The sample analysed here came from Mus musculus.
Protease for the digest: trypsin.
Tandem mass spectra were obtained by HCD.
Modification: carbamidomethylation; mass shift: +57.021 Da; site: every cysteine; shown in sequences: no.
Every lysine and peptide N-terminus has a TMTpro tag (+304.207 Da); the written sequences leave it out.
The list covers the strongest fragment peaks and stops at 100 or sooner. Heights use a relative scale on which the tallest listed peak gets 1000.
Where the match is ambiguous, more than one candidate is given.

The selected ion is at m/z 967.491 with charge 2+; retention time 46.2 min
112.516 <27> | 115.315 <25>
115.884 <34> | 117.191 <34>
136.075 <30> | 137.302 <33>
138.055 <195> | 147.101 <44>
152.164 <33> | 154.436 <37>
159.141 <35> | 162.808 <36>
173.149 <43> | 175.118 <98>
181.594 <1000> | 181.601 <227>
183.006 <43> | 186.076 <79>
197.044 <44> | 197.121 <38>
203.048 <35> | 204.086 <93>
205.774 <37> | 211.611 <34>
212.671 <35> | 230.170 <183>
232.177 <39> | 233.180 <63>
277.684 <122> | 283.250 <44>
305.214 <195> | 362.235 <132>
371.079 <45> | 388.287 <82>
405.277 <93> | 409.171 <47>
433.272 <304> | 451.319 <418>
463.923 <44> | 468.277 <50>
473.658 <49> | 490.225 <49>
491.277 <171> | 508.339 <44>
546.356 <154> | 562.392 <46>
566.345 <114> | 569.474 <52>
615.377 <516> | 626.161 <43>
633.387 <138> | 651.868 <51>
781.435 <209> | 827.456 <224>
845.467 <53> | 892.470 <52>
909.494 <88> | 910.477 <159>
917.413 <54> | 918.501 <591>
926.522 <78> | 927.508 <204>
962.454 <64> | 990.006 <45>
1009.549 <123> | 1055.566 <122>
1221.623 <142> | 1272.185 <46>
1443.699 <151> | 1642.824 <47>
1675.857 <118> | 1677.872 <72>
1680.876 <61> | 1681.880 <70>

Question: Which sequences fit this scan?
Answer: GAIS[Phospho]PDVESQDK
How sure: confident
Not ruled out: none in contention

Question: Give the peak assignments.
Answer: y1+ 451.319 | y2+ 566.345 | y4+ 781.435 | y5+ 910.477 | y6+ 1009.549 | y8+ 1221.623 | b1+ 362.235 | b2+ 433.272 | b3+ 546.356 | y5-H2O+ 892.470 | b4-H3PO4+ 615.377 | b6-H3PO4+ 827.456 | b7-H3PO4+ 926.522 | b8-H3PO4+ 1055.566 | a2+ 405.277 | precursor-H3PO4++ 918.501 | whole tag 305.214

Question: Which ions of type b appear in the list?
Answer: b1, b2 and b3.

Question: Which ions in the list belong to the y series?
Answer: y1, y2, y4, y5, y6 and y8.